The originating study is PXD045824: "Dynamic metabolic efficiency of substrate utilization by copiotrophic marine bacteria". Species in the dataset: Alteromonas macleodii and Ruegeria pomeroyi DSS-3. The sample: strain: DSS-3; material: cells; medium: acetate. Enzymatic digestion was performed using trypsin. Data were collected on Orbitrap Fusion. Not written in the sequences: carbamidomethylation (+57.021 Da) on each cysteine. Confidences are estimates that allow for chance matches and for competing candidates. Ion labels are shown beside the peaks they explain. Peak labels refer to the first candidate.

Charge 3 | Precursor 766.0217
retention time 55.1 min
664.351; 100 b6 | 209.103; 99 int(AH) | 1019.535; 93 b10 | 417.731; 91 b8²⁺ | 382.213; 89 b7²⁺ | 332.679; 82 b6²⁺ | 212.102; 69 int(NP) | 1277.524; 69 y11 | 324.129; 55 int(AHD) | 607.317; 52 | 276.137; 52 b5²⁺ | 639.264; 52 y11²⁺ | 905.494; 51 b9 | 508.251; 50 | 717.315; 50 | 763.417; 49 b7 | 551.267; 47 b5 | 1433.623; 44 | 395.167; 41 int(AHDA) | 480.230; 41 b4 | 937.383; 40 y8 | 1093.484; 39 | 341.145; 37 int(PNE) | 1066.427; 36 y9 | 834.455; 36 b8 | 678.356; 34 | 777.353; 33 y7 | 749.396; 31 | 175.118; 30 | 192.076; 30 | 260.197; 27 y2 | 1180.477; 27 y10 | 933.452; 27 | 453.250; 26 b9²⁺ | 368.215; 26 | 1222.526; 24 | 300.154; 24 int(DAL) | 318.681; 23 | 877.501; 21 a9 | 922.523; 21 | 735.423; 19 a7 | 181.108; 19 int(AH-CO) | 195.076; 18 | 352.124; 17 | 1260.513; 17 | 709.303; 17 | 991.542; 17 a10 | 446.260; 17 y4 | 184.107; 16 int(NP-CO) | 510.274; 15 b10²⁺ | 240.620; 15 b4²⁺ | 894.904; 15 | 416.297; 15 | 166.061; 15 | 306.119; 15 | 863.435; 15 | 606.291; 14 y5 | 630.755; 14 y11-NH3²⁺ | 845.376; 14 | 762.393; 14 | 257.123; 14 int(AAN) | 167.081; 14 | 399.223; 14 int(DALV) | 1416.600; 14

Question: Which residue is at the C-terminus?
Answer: Residue: lysine (K).

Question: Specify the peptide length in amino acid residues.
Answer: It has 21 residues.

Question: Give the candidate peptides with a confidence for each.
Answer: RAHDALVAANPNECGNCGELK - secure, 99%

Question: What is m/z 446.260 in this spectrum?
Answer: mz=446.260; ion=y4; description=the last 4 residues (GELK), charge 1+

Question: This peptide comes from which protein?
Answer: Large ribosomal subunit protein bL32 (rpmF, Q5LQJ7, Ruegeria pomeroyi), residues 17 to 37.